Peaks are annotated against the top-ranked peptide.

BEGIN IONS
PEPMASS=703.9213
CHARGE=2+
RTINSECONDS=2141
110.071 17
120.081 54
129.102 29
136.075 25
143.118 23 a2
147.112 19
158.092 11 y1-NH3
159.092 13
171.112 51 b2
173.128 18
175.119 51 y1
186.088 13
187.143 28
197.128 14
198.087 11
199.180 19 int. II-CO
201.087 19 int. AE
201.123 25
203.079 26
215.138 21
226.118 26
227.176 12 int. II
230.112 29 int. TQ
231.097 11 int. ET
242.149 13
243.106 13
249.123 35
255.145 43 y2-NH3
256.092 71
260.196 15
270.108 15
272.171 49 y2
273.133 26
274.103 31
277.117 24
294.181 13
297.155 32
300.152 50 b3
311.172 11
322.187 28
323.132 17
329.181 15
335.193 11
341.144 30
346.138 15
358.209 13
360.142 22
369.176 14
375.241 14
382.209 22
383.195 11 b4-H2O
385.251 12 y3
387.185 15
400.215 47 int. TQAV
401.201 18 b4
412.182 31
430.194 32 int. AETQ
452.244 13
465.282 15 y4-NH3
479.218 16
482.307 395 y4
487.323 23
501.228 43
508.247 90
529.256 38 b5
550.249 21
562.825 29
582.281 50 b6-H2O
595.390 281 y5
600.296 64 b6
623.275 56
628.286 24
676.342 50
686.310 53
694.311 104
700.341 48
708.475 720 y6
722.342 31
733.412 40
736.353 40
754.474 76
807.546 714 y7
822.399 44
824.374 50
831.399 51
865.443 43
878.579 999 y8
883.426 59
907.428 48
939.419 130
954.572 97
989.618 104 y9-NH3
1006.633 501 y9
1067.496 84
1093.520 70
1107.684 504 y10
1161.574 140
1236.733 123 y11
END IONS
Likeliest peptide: VAETQAVIIPIPR 0.99
Theoretical neutral mass: 1405.8293 Da
Share of listed intensity explained: 67%
Source protein: proline--tRNA ligase (PPAR00522_LOCUS13605, A0A7S0V630)
Position in protein: 343-355
Order not fixed by the main ion series: V1-A2

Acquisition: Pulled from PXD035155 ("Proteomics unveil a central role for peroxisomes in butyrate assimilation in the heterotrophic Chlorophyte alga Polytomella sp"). The sample derives from Polytomella sp. SAG 198.80. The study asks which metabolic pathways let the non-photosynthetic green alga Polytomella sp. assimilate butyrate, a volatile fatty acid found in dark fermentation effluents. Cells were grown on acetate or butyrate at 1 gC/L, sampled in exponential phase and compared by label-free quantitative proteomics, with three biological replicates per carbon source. The sample: strain: SAG 198.80; material: cells; medium: HBP medium with butyrate (1 gC/L); time: exponential growth phase. The sample was digested using trypsin. The spectra were recorded on Q Exactive HF.